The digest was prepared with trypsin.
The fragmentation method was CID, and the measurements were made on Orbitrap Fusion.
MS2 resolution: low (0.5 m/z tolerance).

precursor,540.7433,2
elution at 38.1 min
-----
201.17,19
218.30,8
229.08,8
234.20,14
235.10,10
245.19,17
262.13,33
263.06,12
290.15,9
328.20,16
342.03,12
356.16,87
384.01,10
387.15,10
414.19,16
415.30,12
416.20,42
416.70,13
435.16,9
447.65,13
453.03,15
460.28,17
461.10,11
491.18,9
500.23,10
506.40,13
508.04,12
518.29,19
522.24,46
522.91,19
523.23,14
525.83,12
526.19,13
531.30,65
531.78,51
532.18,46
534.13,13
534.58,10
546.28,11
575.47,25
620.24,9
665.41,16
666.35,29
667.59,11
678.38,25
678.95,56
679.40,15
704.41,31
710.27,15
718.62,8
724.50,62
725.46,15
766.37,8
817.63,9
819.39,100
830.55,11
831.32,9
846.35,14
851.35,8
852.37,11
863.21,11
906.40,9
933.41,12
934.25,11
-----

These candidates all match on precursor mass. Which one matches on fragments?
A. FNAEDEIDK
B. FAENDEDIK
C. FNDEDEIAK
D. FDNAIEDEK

Answer: C (FNDEDEIAK). Matched fragment ions of the b and y series: 4 for A, 2 for B, 10 for C and 4 for D.

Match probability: 0.99
Matched peaks: y2-NH3 = 201.17, y2 = 218.30, a2 = 234.20, b2-NH3 = 245.19, b2 = 262.13, y4 = 460.28, precursor-H2O^2+ = 531.30, y5 = 575.47, y6 = 704.41, y7 = 819.39, b7-NH3 = 846.35, y8 = 933.41